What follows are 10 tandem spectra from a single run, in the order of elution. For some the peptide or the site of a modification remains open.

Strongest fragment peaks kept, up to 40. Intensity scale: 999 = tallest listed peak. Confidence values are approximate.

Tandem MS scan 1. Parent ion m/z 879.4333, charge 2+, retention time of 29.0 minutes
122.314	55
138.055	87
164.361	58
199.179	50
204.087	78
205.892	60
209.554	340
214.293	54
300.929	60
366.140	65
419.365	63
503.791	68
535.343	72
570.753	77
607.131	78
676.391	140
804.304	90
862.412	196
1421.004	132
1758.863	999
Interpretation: none found

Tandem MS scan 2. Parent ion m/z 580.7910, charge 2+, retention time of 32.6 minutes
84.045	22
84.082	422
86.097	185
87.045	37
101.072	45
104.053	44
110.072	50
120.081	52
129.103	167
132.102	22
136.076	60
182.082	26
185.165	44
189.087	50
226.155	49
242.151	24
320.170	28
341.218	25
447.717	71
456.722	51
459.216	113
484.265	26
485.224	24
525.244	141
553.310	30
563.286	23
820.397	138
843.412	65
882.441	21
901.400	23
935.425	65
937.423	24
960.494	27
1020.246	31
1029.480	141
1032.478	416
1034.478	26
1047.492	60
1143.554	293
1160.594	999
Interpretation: KPDTRECAQL, fairly confident
Identified fragments: 84.045 E-H2O immonium, 84.082 K-NH3 immonium, 86.097 L/I immonium, 101.072 Q immonium, 132.102 y1, 226.155 b2, 242.151 y2-H2O, 459.216 y8-H2O^2, 820.397 y7, 935.425 y8, 1029.480 b9, 1032.478 y9

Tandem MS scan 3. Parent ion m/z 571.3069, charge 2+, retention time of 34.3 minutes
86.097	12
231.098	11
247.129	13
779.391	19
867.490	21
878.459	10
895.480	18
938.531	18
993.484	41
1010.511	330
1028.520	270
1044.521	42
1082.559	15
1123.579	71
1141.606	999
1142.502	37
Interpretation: RPRANSGGVDL, tentative
Identified fragments: 86.097 L/I immonium, 247.129 y2, 779.391 b8-NH3, 867.490 a9, 878.459 b9-NH3, 895.480 b9, 993.484 b10-NH3, 1010.511 b10, 1141.606 precursor

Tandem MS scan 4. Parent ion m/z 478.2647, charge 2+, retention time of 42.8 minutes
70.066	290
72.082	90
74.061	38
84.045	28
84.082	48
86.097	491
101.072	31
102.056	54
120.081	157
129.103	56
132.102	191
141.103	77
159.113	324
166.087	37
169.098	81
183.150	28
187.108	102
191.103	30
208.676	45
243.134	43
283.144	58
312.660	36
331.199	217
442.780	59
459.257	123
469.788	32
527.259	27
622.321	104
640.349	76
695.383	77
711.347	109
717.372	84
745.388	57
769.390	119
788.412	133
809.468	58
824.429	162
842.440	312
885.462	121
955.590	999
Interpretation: LPARDSPSL, leaning
Identified fragments: 70.066 P immonium, 86.097 L/I immonium, 132.102 y1, 183.150 a2, 527.259 internal PARDS, 640.349 b6, 745.388 y7, 824.429 b8, 842.440 y8
Probable second peptide in the scan: SVFYGAPSK (2+, m/z 478.25): 187.108 b2, 331.199 y3, 459.257 y5, 622.321 y6, 769.390 y7

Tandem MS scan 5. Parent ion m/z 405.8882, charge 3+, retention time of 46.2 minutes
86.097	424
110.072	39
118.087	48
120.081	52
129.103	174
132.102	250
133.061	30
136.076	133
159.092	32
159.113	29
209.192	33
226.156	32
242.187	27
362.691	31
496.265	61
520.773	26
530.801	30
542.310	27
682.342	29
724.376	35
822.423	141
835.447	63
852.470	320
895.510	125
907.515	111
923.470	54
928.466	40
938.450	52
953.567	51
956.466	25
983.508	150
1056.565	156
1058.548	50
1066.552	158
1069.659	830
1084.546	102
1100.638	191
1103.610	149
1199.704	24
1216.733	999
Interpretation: no peptide assigned

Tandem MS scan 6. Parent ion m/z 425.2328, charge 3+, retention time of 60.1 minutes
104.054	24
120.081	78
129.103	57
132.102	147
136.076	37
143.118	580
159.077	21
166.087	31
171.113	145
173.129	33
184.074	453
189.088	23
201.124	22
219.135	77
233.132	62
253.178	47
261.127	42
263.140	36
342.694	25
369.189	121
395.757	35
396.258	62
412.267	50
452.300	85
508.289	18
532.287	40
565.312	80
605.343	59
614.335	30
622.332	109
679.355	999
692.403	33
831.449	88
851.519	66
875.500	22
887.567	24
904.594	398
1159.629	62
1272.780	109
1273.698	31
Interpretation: unassigned

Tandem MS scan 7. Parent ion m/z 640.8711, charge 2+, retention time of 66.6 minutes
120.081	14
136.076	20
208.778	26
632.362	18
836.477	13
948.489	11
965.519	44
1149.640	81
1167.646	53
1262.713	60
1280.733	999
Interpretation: unknown

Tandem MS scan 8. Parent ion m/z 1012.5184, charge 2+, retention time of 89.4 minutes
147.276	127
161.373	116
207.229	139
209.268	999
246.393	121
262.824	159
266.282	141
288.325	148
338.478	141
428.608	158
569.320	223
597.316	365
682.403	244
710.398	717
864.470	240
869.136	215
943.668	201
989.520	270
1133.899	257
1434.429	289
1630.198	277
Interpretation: no confident match

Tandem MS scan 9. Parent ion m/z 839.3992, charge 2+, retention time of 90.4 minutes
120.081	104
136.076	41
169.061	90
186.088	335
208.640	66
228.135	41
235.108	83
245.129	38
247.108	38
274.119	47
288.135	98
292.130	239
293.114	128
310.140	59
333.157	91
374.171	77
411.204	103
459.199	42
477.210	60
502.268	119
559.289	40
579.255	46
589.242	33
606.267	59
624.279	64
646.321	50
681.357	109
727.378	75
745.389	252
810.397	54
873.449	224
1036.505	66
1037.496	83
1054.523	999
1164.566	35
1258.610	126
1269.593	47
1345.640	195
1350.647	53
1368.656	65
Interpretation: unidentified

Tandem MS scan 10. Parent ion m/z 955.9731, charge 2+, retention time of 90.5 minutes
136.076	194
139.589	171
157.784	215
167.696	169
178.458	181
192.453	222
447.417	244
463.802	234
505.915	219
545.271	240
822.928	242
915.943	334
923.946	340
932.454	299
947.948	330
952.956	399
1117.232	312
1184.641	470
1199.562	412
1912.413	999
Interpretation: no reliable match

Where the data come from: The sample derives from Homo sapiens. Tumor homogenized in CHAPS lysis buffer; MHC class I peptides immunoprecipitated with W6/32 antibody beads, dried; nano-LC C18 56-min gradient on Q Exactive HF, data-dependent top-20 MS/MS. Conditions of this sample: material: ovarian tumor tissue; clinical group: high-grade serous ovarian carcinoma; extract: MHC class I immunoprecipitated peptides (W6/32). No enzymatic digestion preceded the measurement of these peptides. Mass spectrometer: Q Exactive HF.